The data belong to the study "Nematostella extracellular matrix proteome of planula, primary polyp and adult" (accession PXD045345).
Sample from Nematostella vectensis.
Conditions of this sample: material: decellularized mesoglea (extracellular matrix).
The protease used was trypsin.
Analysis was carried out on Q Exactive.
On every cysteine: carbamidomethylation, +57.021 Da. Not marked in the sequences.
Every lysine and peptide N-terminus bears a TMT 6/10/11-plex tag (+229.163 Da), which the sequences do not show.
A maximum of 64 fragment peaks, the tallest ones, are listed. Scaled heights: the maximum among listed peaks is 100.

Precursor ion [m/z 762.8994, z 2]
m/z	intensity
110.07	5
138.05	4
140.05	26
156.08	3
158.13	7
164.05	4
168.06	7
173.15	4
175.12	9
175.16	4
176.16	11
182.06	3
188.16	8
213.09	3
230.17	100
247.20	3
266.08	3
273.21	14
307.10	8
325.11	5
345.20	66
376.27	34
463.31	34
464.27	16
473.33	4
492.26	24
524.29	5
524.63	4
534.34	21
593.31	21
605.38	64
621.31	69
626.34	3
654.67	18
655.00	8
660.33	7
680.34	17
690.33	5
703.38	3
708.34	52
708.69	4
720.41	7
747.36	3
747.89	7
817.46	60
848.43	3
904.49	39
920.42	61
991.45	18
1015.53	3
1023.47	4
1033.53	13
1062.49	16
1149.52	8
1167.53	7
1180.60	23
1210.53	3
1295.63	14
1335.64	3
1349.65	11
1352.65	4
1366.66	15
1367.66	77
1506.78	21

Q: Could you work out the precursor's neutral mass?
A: By the relation M = (m/z − 1.00728) × 2, M is 1523.784 Da.

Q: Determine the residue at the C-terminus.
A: K = lysine.

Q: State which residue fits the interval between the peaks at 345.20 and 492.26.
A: Gap 147.06: phenylalanine (F), residue mass 147.07.

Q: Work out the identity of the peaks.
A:
213.09: internal PD
230.17: cleaved tag
345.20: b1
376.27: y1
463.31: y2
464.27: a2
492.26: b2
534.34: y3
593.31: a3
605.38: y4
621.31: b3
680.34: a4
690.33: b4-18
703.38: y5-17
708.34: b4
720.41: y5
817.46: y6
904.49: y7
920.42: b6
991.45: b7
1015.53: y8-18
1033.53: y8
1062.49: b8
1149.52: b9
1180.60: y9

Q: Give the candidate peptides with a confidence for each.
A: DFESPDAASK (almost certain)